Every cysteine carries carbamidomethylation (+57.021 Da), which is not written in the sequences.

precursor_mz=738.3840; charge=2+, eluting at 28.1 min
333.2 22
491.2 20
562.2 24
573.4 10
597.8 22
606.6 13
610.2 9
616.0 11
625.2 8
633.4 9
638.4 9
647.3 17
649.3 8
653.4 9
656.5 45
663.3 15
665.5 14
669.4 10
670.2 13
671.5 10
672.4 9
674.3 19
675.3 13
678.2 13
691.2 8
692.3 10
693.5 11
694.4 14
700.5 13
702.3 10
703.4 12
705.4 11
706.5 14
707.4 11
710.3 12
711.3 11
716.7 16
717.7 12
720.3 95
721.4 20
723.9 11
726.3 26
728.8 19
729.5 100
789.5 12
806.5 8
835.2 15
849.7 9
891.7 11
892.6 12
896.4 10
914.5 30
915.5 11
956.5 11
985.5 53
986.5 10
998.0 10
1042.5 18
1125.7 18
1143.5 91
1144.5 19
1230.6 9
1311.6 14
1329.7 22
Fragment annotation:
- p-H2O^2, 729.5
- b12, 1143.5
- b10, 985.5
- b14-H2O^2, 656.5
- b9, 914.5
- y6, 562.2
- b14, 1329.7
- y3, 333.2
- y5, 491.2
- b12 M+1, 1144.5
- b11, 1042.5
- b14-H2O, 1311.6
- y7, 675.3
- b9 M+1, 915.5
- b10 M+1, 986.5
- b9-H2O or y9-NH3, 896.4
- b13, 1230.6
Best candidate: ASVYAAHTLAGTSVQ
How sure: 0.90
Elemental formula: C64H102N18O22 | Monoisotopic mass: 1474.7416 Da | Precursor error: +8.0 ppm | Intensity explained: 43% | Backbone bonds with an ion: 7 of 14 | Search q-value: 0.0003 | Precursor neutral mass: 1474.753 Da | Order not fixed by the main ion series: A1-T8

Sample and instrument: The sample: run type: standard; material: synthetic tryptic peptide pool. The peptide ions were fragmented by CID; the mass spectrometer was Orbitrap Fusion ETD. Fragments were measured at unit resolution, so match them within 0.5 m/z. These are synthetic peptides, not a digest.